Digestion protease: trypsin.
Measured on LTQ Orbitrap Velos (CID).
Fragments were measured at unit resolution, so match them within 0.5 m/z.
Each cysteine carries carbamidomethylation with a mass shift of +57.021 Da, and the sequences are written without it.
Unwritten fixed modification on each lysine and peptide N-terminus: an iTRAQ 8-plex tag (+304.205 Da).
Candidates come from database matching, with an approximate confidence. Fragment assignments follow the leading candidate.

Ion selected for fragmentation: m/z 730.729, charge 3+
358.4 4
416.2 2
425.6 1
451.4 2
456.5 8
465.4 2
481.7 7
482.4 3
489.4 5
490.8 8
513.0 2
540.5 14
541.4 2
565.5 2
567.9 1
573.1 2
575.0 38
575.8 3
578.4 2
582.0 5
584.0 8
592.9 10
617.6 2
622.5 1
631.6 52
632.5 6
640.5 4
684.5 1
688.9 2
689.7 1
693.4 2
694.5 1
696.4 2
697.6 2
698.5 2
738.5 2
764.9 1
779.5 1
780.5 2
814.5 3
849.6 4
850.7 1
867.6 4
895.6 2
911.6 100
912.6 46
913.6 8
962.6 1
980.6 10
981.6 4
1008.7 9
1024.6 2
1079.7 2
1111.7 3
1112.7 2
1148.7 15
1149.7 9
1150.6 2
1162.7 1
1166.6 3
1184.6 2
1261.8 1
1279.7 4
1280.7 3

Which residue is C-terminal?
R, arginine.

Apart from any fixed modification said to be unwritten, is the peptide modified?
Nope.

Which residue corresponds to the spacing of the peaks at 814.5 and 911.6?
The step is 97.1; proline (P) has residue mass 97.1 and matches it.

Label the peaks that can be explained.
489.4 y4, 358.4 y6^2, 814.5 y7, 911.6 y8, 456.5 y8^2, 513.0 y9^2, 1111.7 y10, 867.6 b5, 980.6 b6, 490.8 b6^2, 540.5 b7^2, 1166.6 b8, 584.0 b8^2, 1279.7 b9, 640.5 b9^2, 738.5 b11^2, 1008.7 b16^2, 698.5 y6-NH3, 849.6 b5-H2O, 1148.7 b8-H2O, 575.0 b8-H2O^2, 631.6 b9-H2O^2, 850.7 b5-H2O iso1, 912.6 y8 iso1, 981.6 b6 iso1, 1112.7 y10 iso1, 1149.7 b8-H2O iso1, 1280.7 b9 iso1

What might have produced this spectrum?
CLDSSLVSLPVPESNLR
Confidence in the match: 99%

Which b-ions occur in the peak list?
b5, b6, b7, b8, b9, b11 and b16.

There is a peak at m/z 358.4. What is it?
m/z: 358.4 | Ion: y6^2 | Description: the last 6 residues (PESNLR), charge 2+

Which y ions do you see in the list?
y4, y6, y7, y8, y9 and y10.